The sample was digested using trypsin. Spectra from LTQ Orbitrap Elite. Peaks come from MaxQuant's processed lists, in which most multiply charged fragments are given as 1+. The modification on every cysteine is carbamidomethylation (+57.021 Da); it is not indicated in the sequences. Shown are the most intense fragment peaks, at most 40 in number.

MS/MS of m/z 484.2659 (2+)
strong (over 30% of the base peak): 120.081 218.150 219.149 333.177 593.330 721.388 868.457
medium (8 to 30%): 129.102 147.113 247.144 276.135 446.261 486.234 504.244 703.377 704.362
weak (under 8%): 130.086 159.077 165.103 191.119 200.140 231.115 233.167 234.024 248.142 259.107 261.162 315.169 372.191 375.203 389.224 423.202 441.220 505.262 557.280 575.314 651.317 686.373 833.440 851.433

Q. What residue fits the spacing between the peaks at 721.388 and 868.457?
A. Here the gap is 147.069, a match for phenylalanine (F) with its residue mass of 147.068.

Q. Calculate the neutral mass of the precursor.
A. 966.517 Da [(m/z − 1.00728) × 2].

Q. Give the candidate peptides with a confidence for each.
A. VFQFLN[Deamidated]AK - firm, 99%

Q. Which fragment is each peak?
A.
120.081 → imm. F
129.102 → y(1)-H2O
130.086 → y(1)-NH3
147.113 → y(1)
200.140 → y(2)-H2O
218.150 → y(2)
219.149 → a(2)
233.167 → int. FL-CO
247.144 → b(2)
248.142 → int. FQ-CO
261.162 → int. FL
276.135 → int. FQ
333.177 → y(3)
375.203 → b(3)
423.202 → int. FQF
446.261 → y(4)
504.244 → int. QFLN[Deamidated]
593.330 → y(5)
704.362 → y(6)-NH3
721.388 → y(6)
851.433 → y(7)-NH3
868.457 → y(7)

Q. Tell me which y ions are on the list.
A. y1, y2, y3, y4, y5, y6 and y7.

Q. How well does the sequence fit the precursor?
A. The theoretical m/z is 484.2660, which gives an error of -0.2 ppm.

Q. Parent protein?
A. Large ribosomal subunit protein eL24 (RPL24, P83731), residues 28 to 35.